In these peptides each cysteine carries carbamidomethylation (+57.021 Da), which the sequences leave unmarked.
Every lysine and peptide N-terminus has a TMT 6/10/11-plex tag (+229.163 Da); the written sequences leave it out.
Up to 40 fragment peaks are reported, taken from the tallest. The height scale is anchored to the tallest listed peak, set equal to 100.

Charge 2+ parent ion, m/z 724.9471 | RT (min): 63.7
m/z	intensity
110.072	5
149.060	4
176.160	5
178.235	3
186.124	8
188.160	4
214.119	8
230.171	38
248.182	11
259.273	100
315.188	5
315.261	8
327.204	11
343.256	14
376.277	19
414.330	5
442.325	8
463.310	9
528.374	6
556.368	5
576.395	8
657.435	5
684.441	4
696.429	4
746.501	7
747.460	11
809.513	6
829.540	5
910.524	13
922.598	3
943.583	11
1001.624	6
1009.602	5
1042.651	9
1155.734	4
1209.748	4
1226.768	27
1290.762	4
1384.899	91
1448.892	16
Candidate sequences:
#1 LVNM[+15.9949]GLLSK | 99%
Theoretical neutral mass: 1447.8838 Da | Bonds covered: 7 of 8
Marked peaks: {"y1": 376.277, "y2": 463.310, "y3": 576.395, "y5": 746.501, "b1": 343.256, "b2": 442.325, "b3": 556.368, "y6-64": 829.540, "y7-64": 943.583, "y8-64": 1042.651, "b5-64": 696.429, "b6-64": 809.513, "b7-64": 922.598, "a1": 315.261, "a2": 414.330, "a3": 528.374, "p": 1448.892, "tag ion": 230.171}

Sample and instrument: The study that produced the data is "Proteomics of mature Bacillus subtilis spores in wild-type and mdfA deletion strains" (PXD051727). Biological source: Bacillus subtilis PY79. Digestion was done with trypsin. The mass spectrometer used for acquisition was Orbitrap Fusion.